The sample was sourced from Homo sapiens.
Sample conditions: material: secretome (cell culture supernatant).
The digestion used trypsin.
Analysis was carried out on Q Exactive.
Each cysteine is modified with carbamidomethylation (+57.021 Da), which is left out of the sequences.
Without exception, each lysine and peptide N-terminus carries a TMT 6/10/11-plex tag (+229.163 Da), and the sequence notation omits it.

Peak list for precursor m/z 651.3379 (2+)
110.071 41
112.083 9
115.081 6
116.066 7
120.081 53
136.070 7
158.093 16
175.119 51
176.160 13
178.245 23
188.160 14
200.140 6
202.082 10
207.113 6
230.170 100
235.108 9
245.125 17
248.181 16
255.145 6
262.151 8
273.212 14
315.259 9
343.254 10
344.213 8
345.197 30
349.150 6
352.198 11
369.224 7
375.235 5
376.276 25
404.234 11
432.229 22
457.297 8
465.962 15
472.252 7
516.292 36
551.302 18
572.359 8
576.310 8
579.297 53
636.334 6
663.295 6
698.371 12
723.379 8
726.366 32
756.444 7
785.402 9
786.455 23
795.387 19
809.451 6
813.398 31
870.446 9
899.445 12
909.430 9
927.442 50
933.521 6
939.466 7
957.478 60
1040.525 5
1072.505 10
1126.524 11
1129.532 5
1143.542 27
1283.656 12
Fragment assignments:
175.119 y1 +R
262.151 y2 +S
375.235 y3 +I
576.310 y5 +SN
723.379 y6 +F
870.446 y7 +F
957.478 y8 +S
345.197 b1 +D
432.229 b2 +S
579.297 b3 +F
726.366 b4 +F
813.398 b5 +S
927.442 b6 +N
1040.525 b7 +I
158.093 y1-NH3
245.125 y2-NH3
472.252 y4-NH3
939.466 y8-H2O
795.387 b5-H2O
909.430 b6-H2O
404.234 a2
551.302 a3
698.371 a4
785.402 a5
899.445 a6
202.082 internal SN
207.113 internal SF-CO
235.108 internal SF
349.150 internal FSN
120.081 F immonium
230.170 intact tag
Sequence: DSFFSNISR
Posterior probability: 99%
PTMs: only the fixed ones | Precursor error: -0.2 ppm | Explained intensity: 62% | Cleavages seen: 8 of 8 | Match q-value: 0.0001 | Order not fixed by the main ion series: none